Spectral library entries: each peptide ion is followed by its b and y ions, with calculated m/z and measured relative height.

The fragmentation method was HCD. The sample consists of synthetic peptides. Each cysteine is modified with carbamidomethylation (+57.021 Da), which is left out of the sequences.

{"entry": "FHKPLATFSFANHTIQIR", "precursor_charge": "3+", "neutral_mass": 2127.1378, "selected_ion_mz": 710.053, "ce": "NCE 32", "mz_array": [175.1190, 285.1346, 288.2030, 384.2298, 413.2296, 416.2616, 441.2512, 476.7698, 529.3456, 550.3040, 593.8200, 630.3933, 667.3542, 717.8781, 753.3966, 767.4523, 809.9387, 858.4650, 881.4952, 922.5125, 952.5323, 1099.6007, 1186.6327, 1333.7012, 1361.7001, 1434.7488, 1505.7859, 1618.8700], "intensity_array": [8, 100, 3, 5, 10, 7, 3, 1, 8, 3, 3, 15, 3, 6, 10, 10, 5, 42, 13, 17, 13, 9, 16, 8, 1, 6, 5, 1], "ion": ["y1+", "b2+", "y2+", "y6++", "b3+", "y3+", "y7++", "y8++", "y4+", "y9++", "y10++", "y5+", "y11++", "y12++", "y13++", "y6+", "y14++", "y15++", "y7+", "y16++", "y8+", "y9+", "y10+", "y11+", "b12+", "y12+", "y13+", "y14+"]}

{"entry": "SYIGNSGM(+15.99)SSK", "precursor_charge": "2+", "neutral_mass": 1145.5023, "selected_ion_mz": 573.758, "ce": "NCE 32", "mz_array": [147.1128, 234.1448, 251.1026, 321.1768, 364.1867, 421.2082, 448.7108, 468.2122, 525.2337, 612.2657, 726.3087, 783.3301, 896.4142], "intensity_array": [8, 4, 60, 10, 3, 2, 5, 3, 12, 16, 17, 100, 45], "ion": ["y1+", "y2+", "b2+", "y3+", "b3+", "b4+", "y9++", "y4+", "y5+", "y6+", "y7+", "y8+", "y9+"]}

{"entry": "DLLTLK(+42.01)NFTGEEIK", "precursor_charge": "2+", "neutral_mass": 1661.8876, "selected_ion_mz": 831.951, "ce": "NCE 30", "mz_array": [147.1128, 229.1183, 260.1969, 342.2024, 389.2395, 443.2500, 518.2820, 554.2877, 556.3341, 575.3035, 610.8297, 661.3535, 676.3512, 717.8956, 726.4396, 823.4196, 840.4825, 937.4625, 987.5510, 1107.5681, 1220.6521, 1321.6998, 1434.7838], "intensity_array": [14, 81, 14, 31, 9, 33, 6, 17, 7, 27, 12, 10, 32, 9, 7, 37, 1, 89, 3, 100, 52, 71, 8], "ion": ["y1+", "b2+", "y2+", "b3+", "y3+", "b4+", "y4+", "y9++", "b5+", "y5+", "y10++", "y11++", "y6+", "y12++", "b6+", "y7+", "b7+", "y8+", "b8+", "y9+", "y10+", "y11+", "y12+"]}